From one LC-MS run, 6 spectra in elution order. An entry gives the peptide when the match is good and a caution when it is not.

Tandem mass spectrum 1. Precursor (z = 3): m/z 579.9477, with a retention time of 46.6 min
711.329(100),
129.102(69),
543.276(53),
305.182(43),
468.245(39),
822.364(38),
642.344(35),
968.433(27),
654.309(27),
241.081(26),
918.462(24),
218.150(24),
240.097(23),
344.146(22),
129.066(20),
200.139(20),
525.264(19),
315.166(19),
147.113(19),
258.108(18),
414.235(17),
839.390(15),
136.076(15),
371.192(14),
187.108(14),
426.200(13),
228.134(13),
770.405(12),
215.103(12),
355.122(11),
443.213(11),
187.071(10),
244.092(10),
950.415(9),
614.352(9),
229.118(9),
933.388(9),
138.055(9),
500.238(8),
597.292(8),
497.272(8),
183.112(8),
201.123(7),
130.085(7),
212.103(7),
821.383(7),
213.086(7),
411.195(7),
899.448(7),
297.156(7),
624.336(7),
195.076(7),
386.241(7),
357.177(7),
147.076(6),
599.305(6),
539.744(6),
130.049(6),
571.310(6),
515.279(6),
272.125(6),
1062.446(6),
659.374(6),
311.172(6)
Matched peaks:
mz,ion
147.113,y1 +K
218.150,y2 +A
305.182,y3 +S
468.245,y4 +Y
597.292,y5 +E
654.309,y6 +G
711.329,y7 +G
839.390,y8 +Q
968.433,y9 +E
200.139,b2 +AK
315.166,b3 +D
414.235,b4 +V
543.276,b5 +E
642.344,b6 +V
770.405,b7 +Q
899.448,b8 +E
129.102,y1-H2O
130.085,y1-NH3
201.123,y2-NH3
821.383,y8-H2O
822.364,y8-NH3
411.195,y8-H2O^2
950.415,y9-H2O
539.744,y10-H2O^2
183.112,b2-NH3
297.156,b3-H2O
525.264,b5-H2O
624.336,b6-H2O
386.241,a4
515.279,a5
614.352,a6
187.071,int. GE
187.108,int. DV-CO
215.103,int. DV
228.134,int. VQ
229.118,int. VE
240.097,int. QE-H2O
244.092,int. GGE
258.108,int. QE
344.146,int. DVE
357.177,int. EVQ
443.213,int. DVEV
136.076,immonium Y
First choice: AKDVEVQEQGGEYSAK
Est. probability: 0.99
Matched intensity: 80%
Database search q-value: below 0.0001
Measured neutral mass: 1736.821 Da
Residues whose order the peaks leave open: A1-K2

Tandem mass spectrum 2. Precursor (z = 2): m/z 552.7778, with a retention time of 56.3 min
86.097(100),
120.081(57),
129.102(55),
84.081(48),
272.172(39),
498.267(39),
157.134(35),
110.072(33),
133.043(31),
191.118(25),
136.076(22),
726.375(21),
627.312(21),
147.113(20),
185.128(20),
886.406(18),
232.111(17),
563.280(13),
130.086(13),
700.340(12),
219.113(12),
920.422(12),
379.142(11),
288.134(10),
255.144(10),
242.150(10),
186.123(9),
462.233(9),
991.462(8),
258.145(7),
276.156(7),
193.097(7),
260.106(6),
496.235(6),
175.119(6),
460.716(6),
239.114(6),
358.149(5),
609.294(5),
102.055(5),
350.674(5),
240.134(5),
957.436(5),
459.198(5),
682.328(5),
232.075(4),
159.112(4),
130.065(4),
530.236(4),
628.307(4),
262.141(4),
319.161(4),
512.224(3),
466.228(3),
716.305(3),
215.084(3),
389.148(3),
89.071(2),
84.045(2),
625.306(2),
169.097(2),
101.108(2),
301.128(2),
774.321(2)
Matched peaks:
mz,ion
147.113,y1 +K
276.156,y2 +E
462.233,y3 +W
563.280,y4 +T
700.340,y5 +H
350.674,y5^2
920.422,y7 +GY
460.716,y7^2
991.462,y8 +A
496.235,y8^2
185.128,b2 +LA
242.150,b3 +G
129.102,y1-H2O
130.086,y1-NH3
258.145,y2-H2O
682.328,y5-H2O
625.306,b6-H2O
157.134,a2
358.149,int. GYH
459.198,int. GYHT
84.045,immonium E-H2O
84.081,immonium K-NH3
86.097,immonium L/I
101.108,immonium K
102.055,immonium E
110.072,immonium H
136.076,immonium Y
First choice: LAGYHTWEK
Est. probability: 0.99
Matched intensity: 53%
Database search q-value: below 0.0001
Measured neutral mass: 1103.541 Da
Residues whose order the peaks leave open: none

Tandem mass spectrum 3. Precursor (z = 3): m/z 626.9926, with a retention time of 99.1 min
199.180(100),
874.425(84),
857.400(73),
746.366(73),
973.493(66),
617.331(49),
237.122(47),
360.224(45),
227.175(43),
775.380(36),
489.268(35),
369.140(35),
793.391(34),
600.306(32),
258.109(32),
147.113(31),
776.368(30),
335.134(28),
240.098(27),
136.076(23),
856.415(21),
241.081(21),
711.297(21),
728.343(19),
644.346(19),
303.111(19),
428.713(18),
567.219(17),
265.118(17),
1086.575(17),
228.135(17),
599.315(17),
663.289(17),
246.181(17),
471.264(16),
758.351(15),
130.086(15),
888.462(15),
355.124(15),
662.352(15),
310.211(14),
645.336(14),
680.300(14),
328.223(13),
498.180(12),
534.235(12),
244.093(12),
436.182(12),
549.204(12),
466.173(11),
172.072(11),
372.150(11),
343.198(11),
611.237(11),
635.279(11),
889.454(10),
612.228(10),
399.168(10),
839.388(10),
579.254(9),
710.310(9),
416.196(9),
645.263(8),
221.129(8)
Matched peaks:
mz,ion
147.113,y1 +K
246.181,y2 +V
360.224,y3 +N
489.268,y4 +E
617.331,y5 +Q
746.366,y6 +E
874.425,y7 +Q
973.493,y8 +V
1086.575,y9 +L
227.175,b2 +LL
328.223,b3 +T
662.352,b6 +YGN
793.391,b7 +M
130.086,y1-NH3
343.198,y3-NH3
599.315,y5-H2O
856.415,y7-H2O
857.400,y7-NH3
428.713,y7-H2O^2
310.211,b3-H2O
644.346,b6-H2O
775.380,b7-H2O
888.462,b8-H2O
889.454,b8-NH3
199.180,a2
172.072,int. GN
228.135,int. VQ
237.122,int. TY-CO
240.098,int. QE-H2O
244.093,int. EN
258.109,int. QE
265.118,int. TY
303.111,int. GNM
335.134,int. YGN
372.150,int. QEN
416.196,int. GNML
436.182,int. TYGN
466.173,int. YGNM
136.076,immonium Y
First choice: LLTYGNMLVQEQENVK
Est. probability: 0.99
Matched intensity: 75%
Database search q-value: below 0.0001
Measured neutral mass: 1877.956 Da
Residues whose order the peaks leave open: Y4-N6

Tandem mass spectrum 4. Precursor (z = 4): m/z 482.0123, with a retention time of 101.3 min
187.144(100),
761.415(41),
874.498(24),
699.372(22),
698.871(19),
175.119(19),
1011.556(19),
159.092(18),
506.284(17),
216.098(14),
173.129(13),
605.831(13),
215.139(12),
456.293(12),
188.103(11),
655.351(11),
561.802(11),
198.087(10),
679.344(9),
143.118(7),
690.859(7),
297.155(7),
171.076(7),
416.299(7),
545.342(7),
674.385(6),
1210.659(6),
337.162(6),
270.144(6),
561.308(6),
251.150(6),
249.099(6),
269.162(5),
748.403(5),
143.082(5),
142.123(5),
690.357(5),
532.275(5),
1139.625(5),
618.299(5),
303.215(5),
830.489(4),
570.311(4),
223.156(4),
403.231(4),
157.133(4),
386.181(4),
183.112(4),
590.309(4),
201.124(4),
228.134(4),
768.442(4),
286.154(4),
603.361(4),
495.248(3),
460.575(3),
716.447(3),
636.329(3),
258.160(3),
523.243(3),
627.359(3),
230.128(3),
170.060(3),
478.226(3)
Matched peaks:
mz,ion
175.119,y1 +R
303.215,y2 +K
416.299,y3 +L
545.342,y4 +E
674.385,y5 +E
761.415,y6 +S
874.498,y7 +L
1011.556,y8 +H
506.284,y8^2
1139.625,y9 +Q
570.311,y9^2
1210.659,y10 +A
605.831,y10^2
698.871,y11^2 +W
748.403,y12^2 +V
215.139,b2 +TL
690.859,b12^2
561.308,y9-H2O^2
561.802,y9-NH3^2
690.357,y11-NH3^2
187.144,a2
173.129,int. TV-CO
183.112,int. TV-H2O
188.103,int. NT-CO
198.087,int. NT-H2O
201.124,int. TV
216.098,int. NT
223.156,int. HL-CO
228.134,int. LN
251.150,int. HL
258.160,int. VW-CO
286.154,int. VW
337.162,int. AQH
386.181,int. WAQ
523.243,int. WAQH
159.092,immonium W
699.372,y11^2 iso1
First choice: TLNTVWAQHLSEELKR
Est. probability: 0.99
Matched intensity: 77%
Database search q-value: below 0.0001
Measured neutral mass: 1924.020 Da
Residues whose order the peaks leave open: T1-L2, N3-T4
Probably mixed in: RAQLGEIFELDR (3+, m/z 482.93): y3 403.231, y4 532.275, b6 655.351, y5 679.344, b7 768.442

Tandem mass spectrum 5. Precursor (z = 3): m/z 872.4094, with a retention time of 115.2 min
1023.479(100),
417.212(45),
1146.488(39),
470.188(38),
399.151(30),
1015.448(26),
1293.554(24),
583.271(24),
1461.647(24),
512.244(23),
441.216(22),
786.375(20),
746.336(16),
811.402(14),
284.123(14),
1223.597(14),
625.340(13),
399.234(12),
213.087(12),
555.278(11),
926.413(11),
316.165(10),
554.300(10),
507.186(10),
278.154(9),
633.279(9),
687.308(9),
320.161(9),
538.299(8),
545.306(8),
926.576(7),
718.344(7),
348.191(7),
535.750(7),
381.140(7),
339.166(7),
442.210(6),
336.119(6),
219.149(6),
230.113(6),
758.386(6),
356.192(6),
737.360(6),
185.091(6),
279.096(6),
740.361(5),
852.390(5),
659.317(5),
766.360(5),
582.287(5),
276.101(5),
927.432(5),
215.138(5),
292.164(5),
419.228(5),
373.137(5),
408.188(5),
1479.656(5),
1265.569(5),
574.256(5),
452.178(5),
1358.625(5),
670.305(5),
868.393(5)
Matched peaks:
mz,ion
278.154,y2 +MK
441.216,y3 +Y
554.300,y4 +I
625.340,y5 +A
740.361,y6 +D
811.402,y7 +A
1023.479,y9 +PD
512.244,y9^2
1223.597,y11 +SI
279.096,b2 +YD
336.119,b3 +G
687.308,b6 +ITH
786.375,b7 +V
1015.448,b10 +GGD
1146.488,b11 +M
1293.554,b12 +F
1479.656,b14 +VS
1461.647,b14-H2O
659.317,a6
758.386,a7
185.091,int. PD-CO
213.087,int. PD
215.138,int. IT
284.123,int. PDA
348.191,int. AIY
373.137,int. DADA
399.151,int. PDAD
470.188,int. PDADA
583.271,int. PDADAI
First choice: YDGITHVGGDMFVSIPDADAIYMK
Est. probability: 0.99
Matched intensity: 65%
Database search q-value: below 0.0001
Measured neutral mass: 2614.206 Da
Residues whose order the peaks leave open: Y1-D2, I4-H6, G8-D10, P16-D17, M23-K24

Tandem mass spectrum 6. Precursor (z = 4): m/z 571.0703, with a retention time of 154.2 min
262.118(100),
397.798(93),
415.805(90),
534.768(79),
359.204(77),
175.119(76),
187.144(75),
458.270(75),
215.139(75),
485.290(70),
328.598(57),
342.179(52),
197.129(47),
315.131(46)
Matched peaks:
mz,ion
175.119,y1 +R
359.204,y3 +PS
458.270,y4 +V
262.118,b2 +FN
342.179,y3-NH3
315.131,int. AGAD
First choice: FNVPLAHMIIAGADFILVPSR
Est. probability: 0.60
Measured neutral mass: 2280.252 Da

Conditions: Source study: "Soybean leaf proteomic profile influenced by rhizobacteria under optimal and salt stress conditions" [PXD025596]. Organism(s): Glycine max. Recorded for this sample: material: leaf; setting: growth chamber, vermiculite; time: 28 days after planting. Enzymatic digestion was performed using trypsin. Acquisition was done on Q Exactive HF.